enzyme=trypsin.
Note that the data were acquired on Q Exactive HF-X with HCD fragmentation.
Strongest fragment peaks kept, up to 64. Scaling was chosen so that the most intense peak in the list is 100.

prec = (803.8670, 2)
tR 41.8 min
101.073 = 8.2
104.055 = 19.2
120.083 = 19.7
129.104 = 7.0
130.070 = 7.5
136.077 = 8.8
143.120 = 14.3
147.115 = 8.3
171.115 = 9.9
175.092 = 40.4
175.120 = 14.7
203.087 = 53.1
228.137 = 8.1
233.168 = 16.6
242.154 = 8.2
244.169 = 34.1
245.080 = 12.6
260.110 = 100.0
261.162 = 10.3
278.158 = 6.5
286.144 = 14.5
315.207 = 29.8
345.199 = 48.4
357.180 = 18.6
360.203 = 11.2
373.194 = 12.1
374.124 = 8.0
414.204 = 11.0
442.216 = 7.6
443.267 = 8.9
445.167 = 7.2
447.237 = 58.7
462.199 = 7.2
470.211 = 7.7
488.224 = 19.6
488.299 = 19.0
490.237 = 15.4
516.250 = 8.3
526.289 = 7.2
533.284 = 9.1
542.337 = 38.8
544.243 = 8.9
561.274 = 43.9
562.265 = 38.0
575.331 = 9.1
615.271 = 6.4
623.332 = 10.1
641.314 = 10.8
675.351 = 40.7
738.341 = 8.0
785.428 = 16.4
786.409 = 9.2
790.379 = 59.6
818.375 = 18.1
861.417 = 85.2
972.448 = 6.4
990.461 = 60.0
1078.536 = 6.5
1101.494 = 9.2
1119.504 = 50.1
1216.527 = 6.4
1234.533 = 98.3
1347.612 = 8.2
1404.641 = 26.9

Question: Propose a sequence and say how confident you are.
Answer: MAGLDEEADLDSGQR
Chance of being right: 99%

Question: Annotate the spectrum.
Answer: 175.120 y1, 360.203 y3, 447.237 y4, 562.265 y5, 675.351 y6, 790.379 y7, 861.417 y8, 990.461 y9, 1119.504 y10, 1234.533 y11, 1347.612 y12, 1404.641 y13, 738.341 y14++, 203.087 b2, 260.110 b3, 373.194 b4, 488.224 b5, 972.448 y9-H2O, 1101.494 y10-H2O, 1216.527 y11-H2O, 470.211 b5-H2O, 175.092 a2, 345.199 a4, 143.120 internal-GL-CO, 171.115 internal-GL, 242.154 internal-AGL, 245.080 internal-DE, 286.144 internal-GLD, 357.180 internal-AGLD, 374.124 internal-DEE, 101.073 immonium Q, 104.055 immonium M

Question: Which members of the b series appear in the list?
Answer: b2, b3, b4 and b5.

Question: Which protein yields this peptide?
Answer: Zinc metalloprotease (rseP, A0AB35G0J0, Leuconostoc gelidum), residues 69 to 83.